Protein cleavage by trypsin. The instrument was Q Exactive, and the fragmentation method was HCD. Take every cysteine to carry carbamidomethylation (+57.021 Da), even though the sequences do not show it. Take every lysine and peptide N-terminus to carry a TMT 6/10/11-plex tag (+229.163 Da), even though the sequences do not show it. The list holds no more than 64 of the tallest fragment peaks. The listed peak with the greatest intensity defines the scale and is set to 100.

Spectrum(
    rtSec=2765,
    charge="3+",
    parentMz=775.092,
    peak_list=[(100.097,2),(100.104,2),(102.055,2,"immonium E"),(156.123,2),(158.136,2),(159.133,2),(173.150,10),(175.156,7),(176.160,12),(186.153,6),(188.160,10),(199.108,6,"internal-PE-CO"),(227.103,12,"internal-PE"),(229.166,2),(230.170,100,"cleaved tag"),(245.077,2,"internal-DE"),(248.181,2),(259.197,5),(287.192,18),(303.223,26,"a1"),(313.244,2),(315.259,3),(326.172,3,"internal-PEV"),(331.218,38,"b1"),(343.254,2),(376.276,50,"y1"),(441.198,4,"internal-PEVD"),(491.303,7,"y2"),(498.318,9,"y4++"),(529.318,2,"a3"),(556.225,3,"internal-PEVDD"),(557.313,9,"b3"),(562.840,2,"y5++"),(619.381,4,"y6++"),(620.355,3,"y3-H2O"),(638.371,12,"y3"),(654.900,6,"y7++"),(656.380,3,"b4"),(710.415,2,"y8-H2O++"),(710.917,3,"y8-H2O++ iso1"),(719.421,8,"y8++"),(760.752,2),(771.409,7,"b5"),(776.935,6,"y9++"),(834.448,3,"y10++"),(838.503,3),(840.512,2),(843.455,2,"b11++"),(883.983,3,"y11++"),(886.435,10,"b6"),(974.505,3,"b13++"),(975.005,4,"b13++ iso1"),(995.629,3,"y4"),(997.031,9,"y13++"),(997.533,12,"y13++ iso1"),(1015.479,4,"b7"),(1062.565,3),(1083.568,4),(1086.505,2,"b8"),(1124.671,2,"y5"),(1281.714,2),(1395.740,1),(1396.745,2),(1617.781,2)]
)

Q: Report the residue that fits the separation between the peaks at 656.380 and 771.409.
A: Difference 115.029, in line with aspartate (D) (residue mass 115.027).

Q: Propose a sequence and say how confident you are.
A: TPEVDDEALEKFDK
Match probability: 99%

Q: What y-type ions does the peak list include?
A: y1, y2, y3, y4, y5, y6, y7, y8, y9, y10, y11 and y13.

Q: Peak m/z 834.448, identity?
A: m/z 834.448 is y10++: the last 10 residues (DDEALEKFDK), charge 2+.

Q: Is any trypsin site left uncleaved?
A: The enzyme failed to cut after K11, giving a count of 1.

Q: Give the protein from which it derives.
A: Beta-lactoglobulin (LGB, P02754, Bos taurus), residues 141 to 154.